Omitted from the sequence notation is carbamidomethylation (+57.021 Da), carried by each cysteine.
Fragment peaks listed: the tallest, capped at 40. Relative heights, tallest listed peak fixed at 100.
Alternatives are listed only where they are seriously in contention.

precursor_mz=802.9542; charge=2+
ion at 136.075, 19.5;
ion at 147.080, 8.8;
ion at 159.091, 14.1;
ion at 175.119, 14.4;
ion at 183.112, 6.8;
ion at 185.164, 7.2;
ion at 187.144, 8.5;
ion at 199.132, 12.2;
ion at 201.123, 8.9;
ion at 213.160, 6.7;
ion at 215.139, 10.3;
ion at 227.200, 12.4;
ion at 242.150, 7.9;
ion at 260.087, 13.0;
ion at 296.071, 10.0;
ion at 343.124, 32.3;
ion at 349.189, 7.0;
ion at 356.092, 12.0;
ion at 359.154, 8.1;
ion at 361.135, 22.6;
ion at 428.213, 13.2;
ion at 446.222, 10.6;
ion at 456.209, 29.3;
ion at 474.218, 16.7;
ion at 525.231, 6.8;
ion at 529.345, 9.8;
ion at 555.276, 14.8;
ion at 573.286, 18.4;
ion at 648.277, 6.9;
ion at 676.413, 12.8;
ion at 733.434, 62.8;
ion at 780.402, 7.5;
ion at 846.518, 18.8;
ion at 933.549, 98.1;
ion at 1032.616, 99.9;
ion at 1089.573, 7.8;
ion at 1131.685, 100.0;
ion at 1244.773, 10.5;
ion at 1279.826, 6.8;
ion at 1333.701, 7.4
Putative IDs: {"SGDTIVVSLGFLQIR": "99%"}
Modifications: none
Elemental formula: C72H121N19O22
Precursor mass error: +0.3 ppm
Matched intensity: 80%
Backbone bonds with an ion: 10 of 14
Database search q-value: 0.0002
From protein: Adipose-secreted signaling protein (Dmel\CG6983, Q9VSK4)
Location: 38-52
Protein's organism: Drosophila melanogaster
Observed mass: 1603.894 Da
Order not shown by the fragments: S1-D3, L12-I14
Peak identities: 1131.685 [y10]; 1032.616 [y9]; 933.549 [y8]; 733.434 [y6]; 343.124 [b4-H2O]; 456.209 [b5-H2O]; 361.135 [b4]; 846.518 [y7]; 573.286 [b6]; 474.218 [b5]; 555.276 [b6-H2O]; 175.119 [y1]; 260.087 [b3]; 676.413 [y5]; 446.222 [a5]; 1244.773 [y11]; 215.139 [int(TI)]; 529.345 [y4]; 201.123 [int(SL)]; 187.144 [int(TI-CO)]; 242.150 [int(LQ)]; 185.164 [int(IV-CO)]; 183.112 [int(SL-H2O)]; 213.160 [int(IV)]

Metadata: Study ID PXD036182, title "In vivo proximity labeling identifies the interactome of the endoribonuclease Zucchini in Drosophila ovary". Sample from Drosophila melanogaster. Experimental condition: material: ovary; extract: streptavidin-enriched biotinylated peptides. Enzyme used for proteolysis: trypsin. The fragmentation method was HCD, and the measurements were made on Orbitrap Eclipse.